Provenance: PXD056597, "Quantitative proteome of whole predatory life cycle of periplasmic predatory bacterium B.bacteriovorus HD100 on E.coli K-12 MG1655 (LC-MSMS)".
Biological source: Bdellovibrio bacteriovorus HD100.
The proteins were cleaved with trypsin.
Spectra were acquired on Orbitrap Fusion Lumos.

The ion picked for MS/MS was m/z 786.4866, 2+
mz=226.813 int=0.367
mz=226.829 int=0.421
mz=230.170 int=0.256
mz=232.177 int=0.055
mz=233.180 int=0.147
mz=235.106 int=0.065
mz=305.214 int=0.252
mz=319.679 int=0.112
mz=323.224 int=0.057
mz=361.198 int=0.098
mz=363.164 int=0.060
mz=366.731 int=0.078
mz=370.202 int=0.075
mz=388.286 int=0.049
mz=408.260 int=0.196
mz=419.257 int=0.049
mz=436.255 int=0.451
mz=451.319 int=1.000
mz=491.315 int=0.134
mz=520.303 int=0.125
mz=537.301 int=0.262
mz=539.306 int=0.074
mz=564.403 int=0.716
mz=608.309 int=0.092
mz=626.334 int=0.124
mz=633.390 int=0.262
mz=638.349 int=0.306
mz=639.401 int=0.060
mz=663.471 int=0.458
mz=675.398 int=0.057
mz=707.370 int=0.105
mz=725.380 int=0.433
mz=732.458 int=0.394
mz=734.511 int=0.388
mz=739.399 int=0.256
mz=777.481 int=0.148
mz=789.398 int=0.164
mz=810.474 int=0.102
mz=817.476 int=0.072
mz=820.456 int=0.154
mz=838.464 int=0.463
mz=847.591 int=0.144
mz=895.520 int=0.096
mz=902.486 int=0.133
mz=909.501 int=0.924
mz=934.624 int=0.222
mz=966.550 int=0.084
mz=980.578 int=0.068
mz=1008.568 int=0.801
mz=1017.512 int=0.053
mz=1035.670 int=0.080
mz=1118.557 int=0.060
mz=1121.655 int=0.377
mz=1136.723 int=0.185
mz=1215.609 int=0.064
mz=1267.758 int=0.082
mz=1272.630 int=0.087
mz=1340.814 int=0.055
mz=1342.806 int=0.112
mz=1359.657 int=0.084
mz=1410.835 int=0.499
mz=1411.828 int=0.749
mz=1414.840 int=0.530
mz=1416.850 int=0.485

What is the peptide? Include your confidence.
  (tmtpro)-MTTSLAVIK(tmtpro) (confidence 99%)

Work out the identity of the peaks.
  305.21 intact tag
  408.26 a1
  436.26 b1
  451.32 y1
  537.30 b2
  564.40 y2
  638.35 b3
  663.47 y3
  707.37 b4-H2O
  725.38 b4
  734.51 y4
  777.48 prec-H2O^2
  810.47 a5
  820.46 b5-H2O
  838.46 b5
  847.59 y5
  909.50 b6
  934.62 y6
  980.58 a7
  1008.57 b7
  1035.67 y7
  1121.66 b8
  1136.72 y8
Probably co-isolated: (tmtpro)-SVM(ox)TLFSGPTDIYSHQVR, charge 3, m/z 786.74; its peaks: b2 491.32, y4 539.31, y5 626.33, b4 739.40, y6 789.40, y7 902.49, y8 1017.51, y9 1118.56, y10 1215.61, y11 1272.63, y12 1359.66